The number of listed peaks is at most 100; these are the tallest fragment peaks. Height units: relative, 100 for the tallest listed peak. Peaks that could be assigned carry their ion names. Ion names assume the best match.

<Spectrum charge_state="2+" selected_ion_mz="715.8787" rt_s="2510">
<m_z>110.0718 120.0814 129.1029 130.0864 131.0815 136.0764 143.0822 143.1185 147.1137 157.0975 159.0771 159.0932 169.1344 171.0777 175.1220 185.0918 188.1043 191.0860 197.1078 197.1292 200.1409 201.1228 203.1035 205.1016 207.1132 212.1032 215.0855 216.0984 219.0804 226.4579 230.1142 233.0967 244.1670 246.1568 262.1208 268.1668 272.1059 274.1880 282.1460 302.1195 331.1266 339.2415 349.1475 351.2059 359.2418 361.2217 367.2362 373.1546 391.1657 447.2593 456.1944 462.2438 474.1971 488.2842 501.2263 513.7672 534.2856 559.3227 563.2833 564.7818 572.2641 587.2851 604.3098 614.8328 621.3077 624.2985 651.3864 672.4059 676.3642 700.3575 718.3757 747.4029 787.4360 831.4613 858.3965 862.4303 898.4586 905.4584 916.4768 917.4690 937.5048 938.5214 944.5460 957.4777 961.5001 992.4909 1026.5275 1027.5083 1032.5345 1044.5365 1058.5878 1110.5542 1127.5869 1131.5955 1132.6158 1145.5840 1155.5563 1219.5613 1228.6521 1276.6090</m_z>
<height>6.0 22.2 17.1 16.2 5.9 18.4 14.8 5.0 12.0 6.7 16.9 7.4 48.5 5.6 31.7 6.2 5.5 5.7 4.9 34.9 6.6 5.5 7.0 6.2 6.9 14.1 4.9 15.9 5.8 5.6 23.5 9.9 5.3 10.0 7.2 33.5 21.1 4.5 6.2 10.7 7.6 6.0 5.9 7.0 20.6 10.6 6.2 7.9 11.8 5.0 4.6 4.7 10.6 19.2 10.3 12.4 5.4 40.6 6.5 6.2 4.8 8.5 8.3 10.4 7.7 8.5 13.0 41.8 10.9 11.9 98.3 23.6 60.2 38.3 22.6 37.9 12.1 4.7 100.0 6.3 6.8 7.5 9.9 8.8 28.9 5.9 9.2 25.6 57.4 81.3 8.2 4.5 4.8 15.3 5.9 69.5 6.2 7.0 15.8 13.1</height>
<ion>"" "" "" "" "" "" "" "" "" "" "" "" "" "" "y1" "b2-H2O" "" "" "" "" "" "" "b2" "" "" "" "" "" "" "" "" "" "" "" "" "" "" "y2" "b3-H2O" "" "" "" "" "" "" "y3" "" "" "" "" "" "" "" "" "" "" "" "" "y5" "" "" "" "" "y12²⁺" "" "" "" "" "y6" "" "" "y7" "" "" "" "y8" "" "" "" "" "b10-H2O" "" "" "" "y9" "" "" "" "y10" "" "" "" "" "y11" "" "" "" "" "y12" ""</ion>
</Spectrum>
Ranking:
  TTPVAVDAISDSVR, 0.99
Modified residues: none
Molecular formula: C60H103N17O23
Precursor error: +1.1 ppm
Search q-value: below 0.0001
Measured neutral mass: 1429.743 Da
Residues whose order the peaks leave open: S10-D11

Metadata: Proteins were proteolysed with trypsin. Fragmented using HCD.